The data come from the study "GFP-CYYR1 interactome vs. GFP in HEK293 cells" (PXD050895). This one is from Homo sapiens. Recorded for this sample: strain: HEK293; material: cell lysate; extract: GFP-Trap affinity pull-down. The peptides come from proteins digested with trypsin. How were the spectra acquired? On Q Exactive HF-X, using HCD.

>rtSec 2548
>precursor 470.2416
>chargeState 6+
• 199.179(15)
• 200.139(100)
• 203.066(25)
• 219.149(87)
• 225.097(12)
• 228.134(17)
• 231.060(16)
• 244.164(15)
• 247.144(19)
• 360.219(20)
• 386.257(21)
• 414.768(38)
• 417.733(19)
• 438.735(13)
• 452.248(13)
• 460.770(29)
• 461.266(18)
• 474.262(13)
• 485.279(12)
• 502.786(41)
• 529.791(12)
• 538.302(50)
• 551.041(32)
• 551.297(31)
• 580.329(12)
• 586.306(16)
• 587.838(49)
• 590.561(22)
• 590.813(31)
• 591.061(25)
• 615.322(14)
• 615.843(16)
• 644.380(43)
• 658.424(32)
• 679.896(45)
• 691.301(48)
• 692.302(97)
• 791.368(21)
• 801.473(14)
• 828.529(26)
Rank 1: NIDDGTSDRPYSHALVAGIDRYPRK (prob. 0.90)
Mods: none | Calculated monoisotopic mass: 2815.4002 Da | Error: +2.1 ppm | Share of listed intensity explained: 34% | Backbone bonds with an ion: 8 of 24 | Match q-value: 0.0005 | Protein: Large ribosomal subunit protein eL27 (RPL27, P61353) | Organism: Homo sapiens | Residues whose order the peaks leave open: N1-I2, D3-H13, G18-I19, R21-K25
Assignments: a2 200.139 | b2 228.134 | y5++ 360.219 | y6++ 417.733 | y8++ 502.786 | y9-NH3++ 529.791 | y9++ 538.302 | y10++ 587.838 | y11++ 644.380 | y12++ 679.896